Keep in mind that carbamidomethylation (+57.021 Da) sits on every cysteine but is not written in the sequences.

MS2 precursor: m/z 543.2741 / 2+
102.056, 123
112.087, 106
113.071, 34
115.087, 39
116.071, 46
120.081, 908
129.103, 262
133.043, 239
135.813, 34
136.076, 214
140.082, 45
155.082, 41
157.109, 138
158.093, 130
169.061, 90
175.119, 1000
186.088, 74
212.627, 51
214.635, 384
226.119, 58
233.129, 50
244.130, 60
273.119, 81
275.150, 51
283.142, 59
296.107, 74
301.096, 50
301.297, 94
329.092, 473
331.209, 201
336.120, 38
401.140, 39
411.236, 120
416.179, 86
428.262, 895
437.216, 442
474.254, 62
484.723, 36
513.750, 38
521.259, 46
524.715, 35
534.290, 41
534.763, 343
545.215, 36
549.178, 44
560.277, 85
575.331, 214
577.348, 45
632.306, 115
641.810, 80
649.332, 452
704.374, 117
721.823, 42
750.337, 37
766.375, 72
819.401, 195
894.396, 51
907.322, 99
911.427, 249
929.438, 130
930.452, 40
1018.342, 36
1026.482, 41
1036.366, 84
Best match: RYTLDFDR (0.98)
Calculated mass: 1084.5302 Da
Mass error: +3.2 ppm
Intensity explained: 46%
Backbone bonds with an ion: 4 of 7
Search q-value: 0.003
From protein: Aggrecan core protein (ACAN, P16112)
Location: 163-170
Species: Homo sapiens
Measured neutral mass: 1084.534 Da
Termini: one end was not made by the enzyme
Order taken from the database: T3-D5, F6-D7
Identified fragments:
112.087: imm. R-NH3
120.081: imm. F
136.076: imm. Y
157.109: y1-H2O+
158.093: y1-NH3+
175.119: y1+
273.119: y2-NH3+
437.216: y3+
534.763: prec-NH3++
632.306: b5-NH3+
649.332: b5+
766.375: y6+
894.396: b7-NH3+
911.427: b7+
929.438: y7+

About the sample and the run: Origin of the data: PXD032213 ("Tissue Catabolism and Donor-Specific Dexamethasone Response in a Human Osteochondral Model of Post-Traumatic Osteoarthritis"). The sample originates from Homo sapiens. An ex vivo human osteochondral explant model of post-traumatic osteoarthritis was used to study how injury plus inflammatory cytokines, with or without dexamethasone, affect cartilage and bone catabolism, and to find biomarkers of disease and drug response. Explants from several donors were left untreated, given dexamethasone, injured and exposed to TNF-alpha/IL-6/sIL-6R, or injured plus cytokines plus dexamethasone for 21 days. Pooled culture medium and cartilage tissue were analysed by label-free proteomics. Sample conditions: material: articular cartilage; clinical group: normal (Collins grade 0-1); treatment: no treatment; time: 21 days culture; medium: low-glucose phenol red-free DMEM. The peptides come from proteins digested with trypsin. These are HCD spectra acquired on Q Exactive HF-X.